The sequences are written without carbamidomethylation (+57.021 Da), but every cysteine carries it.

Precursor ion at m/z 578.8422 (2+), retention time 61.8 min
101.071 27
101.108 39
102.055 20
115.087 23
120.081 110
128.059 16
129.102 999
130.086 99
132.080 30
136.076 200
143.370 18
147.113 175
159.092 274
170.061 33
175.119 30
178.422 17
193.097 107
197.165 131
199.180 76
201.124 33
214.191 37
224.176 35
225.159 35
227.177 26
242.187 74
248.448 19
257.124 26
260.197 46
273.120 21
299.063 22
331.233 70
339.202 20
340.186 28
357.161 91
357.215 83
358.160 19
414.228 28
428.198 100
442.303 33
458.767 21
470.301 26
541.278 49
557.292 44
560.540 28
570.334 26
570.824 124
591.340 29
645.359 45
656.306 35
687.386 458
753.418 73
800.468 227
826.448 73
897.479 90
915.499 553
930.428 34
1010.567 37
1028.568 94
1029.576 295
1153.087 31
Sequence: KIDLPMQALK
Confidence: 0.99
Modifications: none; Elemental formula: C52H93N13O14S; Calculated monoisotopic mass: 1155.6686 Da; Precursor mass error: +1.1 ppm; Share of listed intensity explained: 64%; Backbone bonds with an ion: 7 of 9; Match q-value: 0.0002; Taxon: Drosophila melanogaster; Stretches of unproven order: P5-Q7
Peaks accounted for: immonium Q at 101.071; a1 at 101.108; y1-H2O at 129.102; y1-NH3 at 130.086; y1 at 147.113; a2 at 214.191; b2-H2O at 224.176; b2-NH3 at 225.159; b2 at 242.187; y2 at 260.197; y3 at 331.233; b3-H2O at 339.202; b3-NH3 at 340.186; int PMQ at 357.161; b3 at 357.215; int PMQA at 428.198; a4 at 442.303; b4 at 470.301; int PMQAL at 541.278; parent-NH3(2+) at 570.334; y6 at 687.386; y7 at 800.468; b7 at 826.448; b8 at 897.479; y8 at 915.499; b9 at 1010.567; y9 at 1028.568

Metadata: In terms of species, the sample is from Drosophila melanogaster. Proteomic analysis of sperm isolated from seminal vesicles of Drosophila melanogaster males to expand the sperm proteome. Sperm came from 7-day-old virgin and mated males, about 300 males pooled per replicate, with two biological replicates per condition planned. Sample conditions: strain: w1118; material: sperm from seminal vesicles; time: 7 days old; medium: cornmeal medium. The peptides result from digestion with trypsin. The spectra were recorded on Q Exactive.